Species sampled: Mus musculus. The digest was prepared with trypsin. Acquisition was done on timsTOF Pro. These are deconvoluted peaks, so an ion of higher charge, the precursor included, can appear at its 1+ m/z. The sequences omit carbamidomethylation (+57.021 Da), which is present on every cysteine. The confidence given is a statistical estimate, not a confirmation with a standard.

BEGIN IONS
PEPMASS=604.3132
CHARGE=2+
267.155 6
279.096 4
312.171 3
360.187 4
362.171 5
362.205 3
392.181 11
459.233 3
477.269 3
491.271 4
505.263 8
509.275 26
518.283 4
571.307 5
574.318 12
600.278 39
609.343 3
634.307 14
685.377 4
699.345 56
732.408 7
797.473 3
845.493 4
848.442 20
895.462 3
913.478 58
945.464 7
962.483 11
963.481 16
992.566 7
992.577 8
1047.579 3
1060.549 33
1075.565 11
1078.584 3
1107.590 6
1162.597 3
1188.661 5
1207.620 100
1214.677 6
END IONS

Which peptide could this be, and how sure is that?
YDLLEK(hib)NIN
Confidence: 0.90

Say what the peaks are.
b2 = 279.096, y3 = 360.187, b3 = 392.181, a4 = 477.269, b4 = 505.263, y4 = 574.318, b5 = 634.307, b6 = 848.442, b7 = 962.483, b8 = 1075.565, prec = 1207.620

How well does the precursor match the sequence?
We calculate m/z 604.3139, so the error is -1.1 ppm.